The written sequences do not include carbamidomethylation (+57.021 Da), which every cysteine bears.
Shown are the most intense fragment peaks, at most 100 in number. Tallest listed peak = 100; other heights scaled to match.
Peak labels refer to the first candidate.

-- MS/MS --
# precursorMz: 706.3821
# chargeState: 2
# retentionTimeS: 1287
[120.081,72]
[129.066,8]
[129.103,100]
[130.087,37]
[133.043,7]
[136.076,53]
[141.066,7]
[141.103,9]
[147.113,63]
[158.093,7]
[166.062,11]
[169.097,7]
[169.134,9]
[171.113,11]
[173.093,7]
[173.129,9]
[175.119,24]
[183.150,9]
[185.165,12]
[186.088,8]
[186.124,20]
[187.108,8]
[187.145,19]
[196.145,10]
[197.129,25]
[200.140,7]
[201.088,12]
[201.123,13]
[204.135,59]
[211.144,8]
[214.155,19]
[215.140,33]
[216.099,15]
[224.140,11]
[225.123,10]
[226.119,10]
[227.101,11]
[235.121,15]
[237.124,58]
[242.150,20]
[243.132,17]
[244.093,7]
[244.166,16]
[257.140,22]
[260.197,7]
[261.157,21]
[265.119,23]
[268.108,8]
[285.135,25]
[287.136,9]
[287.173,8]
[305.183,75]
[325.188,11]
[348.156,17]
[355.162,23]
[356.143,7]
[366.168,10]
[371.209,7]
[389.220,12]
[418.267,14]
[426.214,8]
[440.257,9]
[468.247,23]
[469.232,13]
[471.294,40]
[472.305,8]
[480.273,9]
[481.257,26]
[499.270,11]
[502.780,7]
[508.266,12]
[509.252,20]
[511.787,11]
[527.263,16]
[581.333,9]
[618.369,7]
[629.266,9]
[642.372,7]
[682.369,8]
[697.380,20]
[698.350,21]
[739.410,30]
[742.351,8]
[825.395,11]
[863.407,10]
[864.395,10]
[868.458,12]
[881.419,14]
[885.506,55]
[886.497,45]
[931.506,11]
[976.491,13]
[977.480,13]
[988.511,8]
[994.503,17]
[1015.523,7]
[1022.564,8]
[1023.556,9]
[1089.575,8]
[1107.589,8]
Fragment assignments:
147.113: y1+
204.135: y2+
305.183: y3+
418.267: y4+
886.497: y8+
1023.556: y9+
242.150: b2+
389.220: b3+
881.419: b7+
994.503: b8+
1107.589: b9+
129.103: y1-H2O+
130.087: y1-NH3+
186.124: y2-H2O+
187.108: y2-NH3+
287.173: y3-H2O+
224.140: b2-H2O+
225.123: b2-NH3+
371.209: b3-H2O+
508.266: b4-H2O+
509.252: b4-NH3+
863.407: b7-H2O+
864.395: b7-NH3+
976.491: b8-H2O+
977.480: b8-NH3+
1089.575: b9-H2O+
214.155: a2+
697.380: parent-H2O++
469.232: internal PEQ[+0.9840]L
120.081: F immonium
Peptide call: QLFHPEQ[+0.9840]LITGK (0.45) or Q[+0.9840]LFHPEQLITGK (0.15) or QIFHPEQ[+0.9840]LITGK (0.10)

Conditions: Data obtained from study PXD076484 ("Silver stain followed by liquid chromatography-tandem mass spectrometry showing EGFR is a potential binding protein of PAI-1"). Organism: Homo sapiens. Conditions of this sample: strain: Panc-1; material: pancreatic ductal adenocarcinoma cells; treatment: pull-down with bait Flag-PAI-1; extract: anti-Flag immunoprecipitate. The protein sample was treated with trypsin for digestion. Recorded with HCD fragmentation (instrument: Q Exactive Plus).